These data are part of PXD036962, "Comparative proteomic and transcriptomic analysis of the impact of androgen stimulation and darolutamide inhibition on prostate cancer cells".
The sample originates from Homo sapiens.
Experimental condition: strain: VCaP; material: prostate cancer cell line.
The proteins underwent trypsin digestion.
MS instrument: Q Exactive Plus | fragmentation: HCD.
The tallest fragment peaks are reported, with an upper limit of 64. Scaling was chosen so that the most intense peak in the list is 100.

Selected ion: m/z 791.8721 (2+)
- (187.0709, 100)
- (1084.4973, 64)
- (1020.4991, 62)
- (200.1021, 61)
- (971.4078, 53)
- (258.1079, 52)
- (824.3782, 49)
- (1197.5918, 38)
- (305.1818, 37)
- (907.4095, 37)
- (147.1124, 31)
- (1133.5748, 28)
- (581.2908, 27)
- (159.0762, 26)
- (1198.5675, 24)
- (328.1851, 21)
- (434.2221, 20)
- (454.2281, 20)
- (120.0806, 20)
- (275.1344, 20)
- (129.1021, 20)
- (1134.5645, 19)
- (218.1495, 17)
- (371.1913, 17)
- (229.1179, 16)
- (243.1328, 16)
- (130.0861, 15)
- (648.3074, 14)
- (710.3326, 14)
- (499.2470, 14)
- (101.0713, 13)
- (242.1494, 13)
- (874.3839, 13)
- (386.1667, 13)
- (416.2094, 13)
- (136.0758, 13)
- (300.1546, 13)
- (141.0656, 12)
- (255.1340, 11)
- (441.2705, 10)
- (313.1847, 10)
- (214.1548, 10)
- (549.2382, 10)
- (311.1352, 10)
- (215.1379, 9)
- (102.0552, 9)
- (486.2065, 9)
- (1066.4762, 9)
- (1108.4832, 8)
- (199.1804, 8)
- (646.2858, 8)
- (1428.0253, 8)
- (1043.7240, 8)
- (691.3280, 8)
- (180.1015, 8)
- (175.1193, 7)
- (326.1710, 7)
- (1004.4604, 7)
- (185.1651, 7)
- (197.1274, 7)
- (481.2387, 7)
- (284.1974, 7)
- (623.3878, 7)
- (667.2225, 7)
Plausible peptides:
1. GEAQLLM(ox)NEFESAK [0.99]
Molecular formula: C67H107N17O25S
Calculated monoisotopic mass: 1581.7345 Da
Matched intensity: 70%
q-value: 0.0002
Neutral mass: 1581.730 Da
Order taken from the database: G1-E2
Peak annotations:
- (187.0709, 100) (b2)
- (1084.4973, 64) (y9)
- (1020.4991, 62) (y9-64)
- (200.1021, 61) (AQ internal)
- (971.4078, 53) (y8)
- (258.1079, 52) (b3)
- (824.3782, 49) (y7)
- (1197.5918, 38) (y10)
- (305.1818, 37) (y3)
- (907.4095, 37) (y8-64)
- (147.1124, 31) (y1)
- (1133.5748, 28) (y10-64)
- (581.2908, 27) (y5)
- (159.0762, 26) (a2)
- (1198.5675, 24) (?)
- (328.1851, 21) (?)
- (434.2221, 20) (y4)
- (454.2281, 20) (?)
- (120.0806, 20) (imm(F))
- (275.1344, 20) (?)
- (129.1021, 20) (y1-18)
- (1134.5645, 19) (?)
- (218.1495, 17) (y2)
- (371.1913, 17) (?)
- (229.1179, 16) (?)
- (243.1328, 16) (?)
- (130.0861, 15) (y1-17)
- (648.3074, 14) (?)
- (710.3326, 14) (y6)
- (499.2470, 14) (b5)
- (101.0713, 13) (imm(Q))
- (242.1494, 13) (QL internal)
- (874.3839, 13) (?)
- (386.1667, 13) (b4)
- (416.2094, 13) (y4-18)
- (136.0758, 13) (?)
- (300.1546, 13) (?)
- (141.0656, 12) (?)
- (255.1340, 11) (?)
- (441.2705, 10) (?)
- (313.1847, 10) (AQL internal)
- (214.1548, 10) (QL-28 internal)
- (549.2382, 10) (?)
- (311.1352, 10) (?)
- (215.1379, 9) (?)
- (102.0552, 9) (imm(E))
- (486.2065, 9) (y8^2)
- (1066.4762, 9) (y9-18)
- (1108.4832, 8) (?)
- (199.1804, 8) (?)
- (646.2858, 8) (?)
- (1428.0253, 8) (?)
- (1043.7240, 8) (?)
- (691.3280, 8) (?)
- (180.1015, 8) (?)
- (175.1193, 7) (?)
- (326.1710, 7) (?)
- (1004.4604, 7) (?)
- (185.1651, 7) (?)
- (197.1274, 7) (?)
- (481.2387, 7) (b5-18)
- (284.1974, 7) (?)
- (623.3878, 7) (?)
- (667.2225, 7) (?)